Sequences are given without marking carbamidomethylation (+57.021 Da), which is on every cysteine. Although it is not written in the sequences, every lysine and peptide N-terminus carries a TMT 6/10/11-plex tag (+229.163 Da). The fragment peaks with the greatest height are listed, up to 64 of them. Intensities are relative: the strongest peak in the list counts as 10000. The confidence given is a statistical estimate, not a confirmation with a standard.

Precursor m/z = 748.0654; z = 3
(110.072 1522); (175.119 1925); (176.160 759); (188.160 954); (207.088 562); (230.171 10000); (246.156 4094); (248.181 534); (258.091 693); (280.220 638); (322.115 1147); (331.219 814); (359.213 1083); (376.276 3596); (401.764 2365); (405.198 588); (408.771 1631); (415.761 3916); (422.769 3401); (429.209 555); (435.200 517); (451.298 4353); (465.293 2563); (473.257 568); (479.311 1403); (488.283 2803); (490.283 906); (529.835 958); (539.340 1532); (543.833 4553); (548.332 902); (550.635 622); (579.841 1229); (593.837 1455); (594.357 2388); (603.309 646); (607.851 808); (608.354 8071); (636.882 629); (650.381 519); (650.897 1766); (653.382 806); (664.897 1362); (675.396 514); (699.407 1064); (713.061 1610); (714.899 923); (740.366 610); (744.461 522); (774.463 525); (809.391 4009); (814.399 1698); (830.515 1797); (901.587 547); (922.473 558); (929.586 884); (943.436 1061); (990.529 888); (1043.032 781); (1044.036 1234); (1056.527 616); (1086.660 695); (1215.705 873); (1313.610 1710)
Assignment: ENKVPCLECN[+0.9840]YK
Estimated confidence: 99%
Formula: C89[13C]12H163N20[15N]3O29S2; Calculated monoisotopic mass: 2241.1742 Da; Error: +0.1 ppm; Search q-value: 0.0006; Precursor neutral mass: 2241.174 Da; Order not shown by the fragments: P5-C6, C9-N10
Interpreted peaks:
230.171 → whole tag
331.219 → a1
359.213 → b1
376.276 → y1
415.761 → b3++
465.293 → b4++
473.257 → b2
539.340 → y2
593.837 → b6++
650.381 → b7++
714.899 → b8++
814.399 → y4
830.515 → b3
901.587 → a4
929.586 → b4
943.436 → y5
1056.527 → y6
1313.610 → y8

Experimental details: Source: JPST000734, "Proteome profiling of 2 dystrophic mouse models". Sample source (organism): Mus musculus. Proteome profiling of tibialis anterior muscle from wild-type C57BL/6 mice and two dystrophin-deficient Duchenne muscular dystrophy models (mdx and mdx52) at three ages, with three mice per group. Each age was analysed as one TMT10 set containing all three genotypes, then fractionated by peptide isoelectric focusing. The sample: strain: C57BL/6 background; material: tibialis anterior muscle; health: mixed: healthy and Duchenne muscular dystrophy models; time: 80 weeks of age; multiplexed genotypes: wild type, mdx, mdx52 (3 mice each); fraction: IEF fraction 54. Digested with trypsin. Instrument used: Q Exactive. Fragmentation used: HCD.